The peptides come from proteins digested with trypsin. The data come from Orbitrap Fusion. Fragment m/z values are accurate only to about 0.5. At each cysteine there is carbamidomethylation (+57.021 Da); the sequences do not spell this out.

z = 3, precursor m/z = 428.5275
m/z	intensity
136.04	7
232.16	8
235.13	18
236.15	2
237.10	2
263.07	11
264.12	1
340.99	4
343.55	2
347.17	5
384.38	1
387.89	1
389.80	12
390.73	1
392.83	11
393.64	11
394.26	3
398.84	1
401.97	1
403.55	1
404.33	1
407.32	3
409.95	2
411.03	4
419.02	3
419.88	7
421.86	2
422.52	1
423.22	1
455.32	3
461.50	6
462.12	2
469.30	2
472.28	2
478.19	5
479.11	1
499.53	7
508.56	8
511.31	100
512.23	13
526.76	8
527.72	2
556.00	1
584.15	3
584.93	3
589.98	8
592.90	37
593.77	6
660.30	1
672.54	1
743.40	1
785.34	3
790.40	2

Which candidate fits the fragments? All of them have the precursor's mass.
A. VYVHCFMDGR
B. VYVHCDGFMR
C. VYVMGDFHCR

A; VYVHCFMDGR.

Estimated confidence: 99%
Ions assigned: 136.04 [Imm-Y] | 232.16 [y2] | 235.13 [a2] | 263.07 [b2] | 347.17 [y3] | 389.80 [y9-H2O+++ or y9-NH3+++] | 469.30 [b7++] | 478.19 [y4] | 479.11 [y4 13C] | 511.31 [y8++] | 526.76 [b8++] | 592.90 [y9++] | 785.34 [y6]